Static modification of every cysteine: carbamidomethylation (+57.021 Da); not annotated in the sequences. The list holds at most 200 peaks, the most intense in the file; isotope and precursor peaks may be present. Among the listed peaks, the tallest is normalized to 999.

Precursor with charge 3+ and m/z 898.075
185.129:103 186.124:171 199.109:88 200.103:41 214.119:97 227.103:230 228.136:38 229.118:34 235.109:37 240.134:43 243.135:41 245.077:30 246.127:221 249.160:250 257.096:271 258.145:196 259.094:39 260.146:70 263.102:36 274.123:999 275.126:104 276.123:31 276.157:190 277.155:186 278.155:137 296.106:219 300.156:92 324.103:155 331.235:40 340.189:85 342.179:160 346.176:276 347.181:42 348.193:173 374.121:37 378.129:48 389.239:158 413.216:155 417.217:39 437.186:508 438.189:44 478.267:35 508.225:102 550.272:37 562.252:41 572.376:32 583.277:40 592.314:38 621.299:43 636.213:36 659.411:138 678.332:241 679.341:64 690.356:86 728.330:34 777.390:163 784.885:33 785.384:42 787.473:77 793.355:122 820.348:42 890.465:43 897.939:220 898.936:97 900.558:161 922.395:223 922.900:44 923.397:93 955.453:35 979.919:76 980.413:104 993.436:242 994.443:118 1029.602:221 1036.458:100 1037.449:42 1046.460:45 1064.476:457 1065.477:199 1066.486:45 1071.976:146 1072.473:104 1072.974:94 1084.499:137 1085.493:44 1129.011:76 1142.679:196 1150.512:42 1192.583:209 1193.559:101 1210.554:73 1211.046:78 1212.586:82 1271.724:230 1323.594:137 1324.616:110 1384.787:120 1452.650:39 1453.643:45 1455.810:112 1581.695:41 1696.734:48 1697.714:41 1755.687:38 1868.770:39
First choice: LCYIALDFDEEMKAAEDSSDIEK
Conf.: 99%
Formula: C115H178N26O44S2 | Monoisotopic mass: 2691.1932 Da | Explained intensity: 58% | Bonds covered: 17 of 22 | Neutral mass: 2691.203 Da | Order not fixed by the main ion series: L1-C2, D7-F8, S18-D20, E22-K23
Peaks accounted for: 276.157 [y2]; 389.239 [y3]; 678.332 [y6]; 793.355 [y7]; 922.395 [y8]; 993.436 [y9]; 1064.476 [y10]; 1192.583 [y11]; 1323.594 [y12]; 1452.650 [y13]; 1581.695 [y14]; 1696.734 [y15]; 979.919 [y17(2+)]; 1036.458 [y18(2+)]; 1071.976 [y19(2+)]; 274.123 [b2]; 437.186 [b3]; 550.272 [b4]; 621.299 [b5]; 258.145 [y2-H2O]; 1046.460 [y10-H2O]; 246.127 [a2]; 185.129 [internal IA]; 229.118 [internal LD]; 235.109 [internal DF-CO]; 243.135 [internal IE]; 245.077 [internal DE]; 249.160 [internal YI-CO]; 259.094 [internal EE]; 260.146 [internal MK]; 263.102 [internal DF]; 277.155 [internal YI]; 296.106 [internal CY-CO]; 300.156 [internal ALD]; 324.103 [internal CY]; 348.193 [internal YIA]; 374.121 [internal DEE]; 378.129 [internal DFD]; 508.225 [internal CYIA]; 275.126 [b2 iso1]; 438.189 [b3 iso1]; 679.341 [y6 iso1]; 923.397 [y8 iso1]; 980.413 [y17(2+) iso1]; 994.443 [y9 iso1]; 1065.477 [y10 iso1]; 1066.486 [y10 iso2]; 1072.473 [y19(2+) iso1]; 1072.974 [y19(2+) iso2]; 1453.643 [y13 iso1]

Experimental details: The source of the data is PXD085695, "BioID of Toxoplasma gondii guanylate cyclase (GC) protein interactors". The sample analysed here came from Toxoplasma gondii RH. The sample: strain: RH; material: tachyzoites (purified from human foreskin fibroblasts); treatment: biotin 160 µM; time: 18 h; medium: D10 medium on human foreskin fibroblasts; extract: streptavidin pull-down of biotinylated proteins, on-bead trypsin digest. Proteolysis: trypsin. The experiment used Q Exactive as its mass spectrometer.